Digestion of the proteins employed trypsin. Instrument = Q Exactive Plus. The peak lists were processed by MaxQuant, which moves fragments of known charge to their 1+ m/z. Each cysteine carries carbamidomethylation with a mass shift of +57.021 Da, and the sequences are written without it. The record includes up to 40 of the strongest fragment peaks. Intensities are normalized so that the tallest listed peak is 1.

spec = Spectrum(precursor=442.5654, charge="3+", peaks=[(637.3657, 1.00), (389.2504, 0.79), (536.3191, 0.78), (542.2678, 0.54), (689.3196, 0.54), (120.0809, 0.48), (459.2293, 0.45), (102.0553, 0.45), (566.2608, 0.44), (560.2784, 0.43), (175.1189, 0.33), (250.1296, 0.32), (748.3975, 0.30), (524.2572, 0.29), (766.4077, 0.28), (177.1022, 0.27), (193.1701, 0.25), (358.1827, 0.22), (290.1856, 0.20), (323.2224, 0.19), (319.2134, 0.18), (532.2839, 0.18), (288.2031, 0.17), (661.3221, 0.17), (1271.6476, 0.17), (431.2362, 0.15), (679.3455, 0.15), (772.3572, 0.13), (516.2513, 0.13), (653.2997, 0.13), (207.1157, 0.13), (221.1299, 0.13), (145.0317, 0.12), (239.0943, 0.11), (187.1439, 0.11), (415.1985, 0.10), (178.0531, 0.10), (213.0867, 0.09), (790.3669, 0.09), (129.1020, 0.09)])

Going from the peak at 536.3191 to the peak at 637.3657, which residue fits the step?
A gap of 101.0466 fits threonine (T), residue mass 101.0477.

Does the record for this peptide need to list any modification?
No.

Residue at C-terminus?
Arginine (R).

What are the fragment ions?
175.12 y1
288.20 y2
389.25 y3
536.32 y4
637.37 y5
766.41 y6
358.18 b4
459.23 b5
560.28 b6
689.32 b7
790.37 b8
748.40 y6-H2O
542.27 b6-H2O
772.36 b8-H2O
431.24 a5
532.28 a6
661.32 a7
102.06 imm E
120.08 imm F

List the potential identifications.
RGSGTTETFTIR, 0.99

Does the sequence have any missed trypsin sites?
1 missed, following R1.